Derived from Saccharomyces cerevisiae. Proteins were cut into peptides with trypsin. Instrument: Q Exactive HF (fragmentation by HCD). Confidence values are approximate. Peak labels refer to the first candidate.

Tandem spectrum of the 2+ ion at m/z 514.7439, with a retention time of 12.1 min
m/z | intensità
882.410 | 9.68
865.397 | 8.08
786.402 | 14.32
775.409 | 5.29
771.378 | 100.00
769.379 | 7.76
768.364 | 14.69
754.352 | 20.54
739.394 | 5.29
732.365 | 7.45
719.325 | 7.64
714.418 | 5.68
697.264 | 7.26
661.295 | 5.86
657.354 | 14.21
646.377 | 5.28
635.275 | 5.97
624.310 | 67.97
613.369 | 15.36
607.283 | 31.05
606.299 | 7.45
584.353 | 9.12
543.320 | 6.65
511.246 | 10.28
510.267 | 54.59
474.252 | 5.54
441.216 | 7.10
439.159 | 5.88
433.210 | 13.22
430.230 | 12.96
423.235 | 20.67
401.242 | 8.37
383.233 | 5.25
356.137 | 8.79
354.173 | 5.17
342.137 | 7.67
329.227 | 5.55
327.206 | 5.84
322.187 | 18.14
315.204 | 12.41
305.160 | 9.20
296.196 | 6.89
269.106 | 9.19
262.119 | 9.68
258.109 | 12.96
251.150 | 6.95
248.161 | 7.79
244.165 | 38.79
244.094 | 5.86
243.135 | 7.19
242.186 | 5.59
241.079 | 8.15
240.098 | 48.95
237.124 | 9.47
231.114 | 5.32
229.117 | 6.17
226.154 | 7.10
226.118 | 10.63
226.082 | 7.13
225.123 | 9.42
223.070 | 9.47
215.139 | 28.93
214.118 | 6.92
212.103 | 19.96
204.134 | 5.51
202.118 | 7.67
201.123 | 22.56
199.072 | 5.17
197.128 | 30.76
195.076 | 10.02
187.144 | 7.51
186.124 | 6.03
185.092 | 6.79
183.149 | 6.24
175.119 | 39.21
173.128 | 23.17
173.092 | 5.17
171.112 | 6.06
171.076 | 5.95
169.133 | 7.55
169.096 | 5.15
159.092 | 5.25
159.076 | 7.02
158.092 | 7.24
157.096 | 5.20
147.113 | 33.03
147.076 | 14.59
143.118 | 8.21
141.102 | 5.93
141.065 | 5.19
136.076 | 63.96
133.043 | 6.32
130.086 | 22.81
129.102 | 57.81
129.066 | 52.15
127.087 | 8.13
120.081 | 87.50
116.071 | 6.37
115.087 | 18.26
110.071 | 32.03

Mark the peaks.
120.081	immonium F
158.092	y1-NH3
175.119	y1
240.098	b2-H2O
241.079	b2-NH3
258.109	b2
305.160	y2-NH3
322.187	y2
423.235	y3
441.216	y7-H2O++
510.267	y4
606.299	y5-H2O
607.283	y5-NH3
624.310	y5
754.352	y6-NH3
771.378	y6
882.410	y7-NH3

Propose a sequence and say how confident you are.
#1 EQFNSTFR 0.99

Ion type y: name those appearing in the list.
y1, y2, y3, y4, y5 and y6.

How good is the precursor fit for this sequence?
From the calculated m/z, 514.7434, an error of +0.9 ppm follows.